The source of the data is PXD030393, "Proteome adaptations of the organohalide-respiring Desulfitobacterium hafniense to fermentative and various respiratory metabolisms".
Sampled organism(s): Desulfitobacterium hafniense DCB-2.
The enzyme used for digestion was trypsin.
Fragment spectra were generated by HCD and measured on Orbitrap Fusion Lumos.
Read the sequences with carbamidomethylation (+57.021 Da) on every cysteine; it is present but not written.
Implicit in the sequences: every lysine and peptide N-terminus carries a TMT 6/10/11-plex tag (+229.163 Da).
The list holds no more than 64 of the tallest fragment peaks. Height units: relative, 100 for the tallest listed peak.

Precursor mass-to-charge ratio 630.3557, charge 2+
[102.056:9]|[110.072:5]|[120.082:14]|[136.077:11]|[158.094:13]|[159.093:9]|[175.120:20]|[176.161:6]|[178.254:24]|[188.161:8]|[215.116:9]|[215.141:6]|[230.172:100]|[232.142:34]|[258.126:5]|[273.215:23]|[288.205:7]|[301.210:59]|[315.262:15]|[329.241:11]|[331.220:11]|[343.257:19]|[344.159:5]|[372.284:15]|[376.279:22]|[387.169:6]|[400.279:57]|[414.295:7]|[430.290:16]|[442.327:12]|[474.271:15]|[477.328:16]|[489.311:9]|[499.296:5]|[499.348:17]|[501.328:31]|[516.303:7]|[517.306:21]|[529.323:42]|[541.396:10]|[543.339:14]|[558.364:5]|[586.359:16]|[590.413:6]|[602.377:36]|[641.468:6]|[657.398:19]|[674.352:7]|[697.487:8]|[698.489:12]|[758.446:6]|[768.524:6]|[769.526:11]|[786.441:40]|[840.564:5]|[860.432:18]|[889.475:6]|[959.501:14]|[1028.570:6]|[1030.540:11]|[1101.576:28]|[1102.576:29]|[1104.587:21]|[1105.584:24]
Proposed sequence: AVWAEIEGR (firm, 99%)
Calculated mass: 1258.6873 Da; Mass error: +7.6 ppm; Protein: Riboflavin biosynthesis protein (Dhaf_3672, B8FR02); Residues: 223-231; Species: Desulfitobacterium hafniense; Precursor neutral mass: 1258.697 Da; Specificity: one end was not made by the enzyme
Marked peaks:
* 102.056 = immonium E
* 158.094 = y1-17
* 159.093 = immonium W
* 175.120 = y1
* 215.116 = y2-17
* 230.172 = whole tag
* 232.142 = y2
* 273.215 = a1
* 301.210 = b1
* 344.159 = y3-17
* 372.284 = a2
* 387.169 = internal-WAE
* 400.279 = b2
* 474.271 = y4
* 558.364 = a3
* 586.359 = b3
* 657.398 = b4
* 674.352 = y6
* 758.446 = a5
* 786.441 = b5
* 860.432 = y7
* 959.501 = y8
* 1028.570 = b7